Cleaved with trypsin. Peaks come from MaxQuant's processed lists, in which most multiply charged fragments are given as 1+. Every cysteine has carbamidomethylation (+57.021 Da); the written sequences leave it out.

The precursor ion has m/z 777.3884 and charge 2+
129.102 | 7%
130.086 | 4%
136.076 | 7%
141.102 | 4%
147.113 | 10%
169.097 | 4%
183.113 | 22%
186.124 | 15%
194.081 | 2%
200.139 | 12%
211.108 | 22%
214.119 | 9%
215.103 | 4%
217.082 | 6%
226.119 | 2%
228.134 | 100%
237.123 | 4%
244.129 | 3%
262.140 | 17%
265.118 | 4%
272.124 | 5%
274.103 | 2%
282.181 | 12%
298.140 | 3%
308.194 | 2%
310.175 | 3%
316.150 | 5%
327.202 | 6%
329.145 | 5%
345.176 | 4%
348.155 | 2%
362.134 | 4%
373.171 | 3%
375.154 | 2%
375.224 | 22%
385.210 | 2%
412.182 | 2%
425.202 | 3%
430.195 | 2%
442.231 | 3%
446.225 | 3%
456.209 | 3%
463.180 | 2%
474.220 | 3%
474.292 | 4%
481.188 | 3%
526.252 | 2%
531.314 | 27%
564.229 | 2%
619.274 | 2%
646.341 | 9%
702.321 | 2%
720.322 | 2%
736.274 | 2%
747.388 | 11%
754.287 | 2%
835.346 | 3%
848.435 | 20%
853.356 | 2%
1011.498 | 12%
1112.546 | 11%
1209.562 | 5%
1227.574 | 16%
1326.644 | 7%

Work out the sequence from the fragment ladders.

The precursor, m/z 777.3884 with charge state 2+, has neutral mass 1552.762 Da.

From a start of water plus a proton (19.018), the y ions read from the C-terminal end:
y1 147.113: +128.095 = K
y2 262.140: +115.027 = D
y3 375.224: +113.084 = L/I
y4 474.292: +99.068 = V
y5 531.314: +57.022 = G
y6 646.341: +115.027 = D
y7 747.388: +101.047 = T
y8 848.435: +101.047 = T
y9 1011.498: +163.063 = Y
y10 1112.546: +101.048 = T
y11 1227.574: +115.028 = D
y12 1326.644: +99.070 = V
End of the y ladder to MH+: 227.13 = a gap (could be A + R, or L/I + N, or Q + V, in either order)

Here is the b series, read from the N-terminus and starting from a proton (1.007):
b2 228.134: +227.127 = a gap (could be A + R, or L/I + N, or Q + V, in either order)
b3 327.202: +99.068 = V
b4 442.231: +115.029 = D

That gives [227.127 Da]VDTYTTDGVLDK; these steps do not settle the rest. Leu and Ile weigh the same, so both are written L.

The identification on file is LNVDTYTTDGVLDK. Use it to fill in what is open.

Gap 227.127 -> LN (227.127)
Total: 1552.762 Da calculated, 1552.762 Da from the precursor.

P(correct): 99%
Annotation:
mz,ion
228.134,b2
531.314,y5
211.108,b2-NH3
375.224,y3
848.435,y8
262.140,y2
1227.574,y11
186.124,int(NV-CO)
1011.498,y9
200.139,a2
747.388,y7
1112.546,y10
147.113,y1
214.119,int(NV)
646.341,y6
1326.644,y12
129.102,y1-H2O
136.076,imm. Y
217.082,int(DT)
327.202,b3
329.145,int(NVD)
272.124,int(DGV)
316.150,int(VDT)
1209.562,y11-H2O
265.118,int(TY)
237.123,int(TY-CO)
130.086,y1-NH3
474.292,y4
215.103,int(VD)
425.202,b4-NH3
373.171,int(TDGV)
310.175,b3-NH3
244.129,y2-H2O
298.140,int(VDT-H2O)
442.231,b4
375.154,int(TTDG)
430.195,int(NVDT)
526.252,b5-NH3
274.103,int(TDG)
385.210,int(DGVL)